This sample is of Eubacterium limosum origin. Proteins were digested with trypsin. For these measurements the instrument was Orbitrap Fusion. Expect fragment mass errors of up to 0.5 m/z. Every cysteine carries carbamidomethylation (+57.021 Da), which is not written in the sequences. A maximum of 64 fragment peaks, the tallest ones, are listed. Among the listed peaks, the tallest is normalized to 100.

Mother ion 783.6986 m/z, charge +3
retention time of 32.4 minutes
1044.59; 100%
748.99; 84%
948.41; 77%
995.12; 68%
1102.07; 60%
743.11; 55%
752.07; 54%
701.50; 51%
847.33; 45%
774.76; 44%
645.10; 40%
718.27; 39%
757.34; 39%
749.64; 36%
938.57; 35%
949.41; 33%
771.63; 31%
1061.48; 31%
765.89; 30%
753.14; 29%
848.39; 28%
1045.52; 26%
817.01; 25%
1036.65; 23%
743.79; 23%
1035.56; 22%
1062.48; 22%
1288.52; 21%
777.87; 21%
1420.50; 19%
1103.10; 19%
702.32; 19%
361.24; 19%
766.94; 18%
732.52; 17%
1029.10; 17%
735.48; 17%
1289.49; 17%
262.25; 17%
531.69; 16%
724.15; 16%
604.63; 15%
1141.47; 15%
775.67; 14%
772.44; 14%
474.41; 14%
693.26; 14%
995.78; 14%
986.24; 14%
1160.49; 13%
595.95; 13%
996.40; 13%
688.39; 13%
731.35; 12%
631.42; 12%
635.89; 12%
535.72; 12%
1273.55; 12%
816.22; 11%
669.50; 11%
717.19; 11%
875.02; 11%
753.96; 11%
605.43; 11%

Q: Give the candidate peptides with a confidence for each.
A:
1. KYENESFGDAFLTEDEIVDK (prob. 0.99)

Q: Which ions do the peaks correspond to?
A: y2 (262.25), y3 (361.24), y4 (474.41), y6 (718.27), y7 (847.33), y8 (948.41), y9 (1061.48), y10²⁺ (604.63), b9²⁺ (535.72), b10 (1141.47), b11 (1288.52), b11²⁺ (645.10), b12²⁺ (701.50), b13²⁺ (752.07), b14²⁺ (816.22), b16²⁺ (938.57), b17²⁺ (995.12), b18²⁺ (1044.59), b19²⁺ (1102.07), y10-H2O²⁺ (595.95), y11-H2O²⁺ (631.42), b11-H2O²⁺ (635.89), b18-H2O²⁺ (1035.56), prec-H2O³⁺ (777.87), y7 13C (848.39), y8 13C (949.41), y9 13C (1062.48), b11 13C (1289.49)